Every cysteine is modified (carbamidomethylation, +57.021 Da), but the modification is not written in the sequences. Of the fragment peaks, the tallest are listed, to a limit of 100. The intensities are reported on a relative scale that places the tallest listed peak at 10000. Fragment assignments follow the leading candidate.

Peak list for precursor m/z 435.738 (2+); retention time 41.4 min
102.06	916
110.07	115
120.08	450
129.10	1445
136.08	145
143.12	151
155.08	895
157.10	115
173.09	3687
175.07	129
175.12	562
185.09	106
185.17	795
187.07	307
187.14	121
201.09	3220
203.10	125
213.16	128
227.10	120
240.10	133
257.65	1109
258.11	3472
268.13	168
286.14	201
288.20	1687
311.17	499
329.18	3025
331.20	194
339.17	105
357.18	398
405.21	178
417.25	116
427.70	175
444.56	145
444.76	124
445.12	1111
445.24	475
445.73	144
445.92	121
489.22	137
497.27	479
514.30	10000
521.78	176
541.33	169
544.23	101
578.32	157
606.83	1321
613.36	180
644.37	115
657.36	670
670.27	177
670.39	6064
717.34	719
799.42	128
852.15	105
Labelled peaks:
175.12,y1
288.20,y2
417.25,y3
514.30,y4
257.65,y4^2
613.36,y5
670.39,y6
799.42,y7
201.09,b2
258.11,b3
357.18,b4
497.27,y4-NH3
240.10,b3-H2O
339.17,b4-H2O
173.09,a2
329.18,a4
129.10,internal-GV-CO
157.10,internal-GV
187.07,internal-EG
227.10,internal-PE
268.13,internal-EGV-H2O
286.14,internal-EGV
102.06,imm. E
Best candidate: AEGVPELR (confidence 99%)
PTMs: none
Chemical formula: C37H63N11O13
Monoisotopic mass: 869.4607 Da
Cleavages seen: 7 of 7
Organism: Rattus norvegicus

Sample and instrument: The sample was obtained from Rattus norvegicus. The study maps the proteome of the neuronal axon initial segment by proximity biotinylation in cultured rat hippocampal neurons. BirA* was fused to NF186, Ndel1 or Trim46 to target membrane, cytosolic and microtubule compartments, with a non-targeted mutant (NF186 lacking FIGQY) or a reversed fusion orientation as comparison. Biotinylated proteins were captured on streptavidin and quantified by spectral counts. Experimental condition: strain: Sprague-Dawley; material: primary hippocampal neurons; extract: streptavidin pull-down of biotinylated proteins. Digested with trypsin. Fragmentation technique: HCD.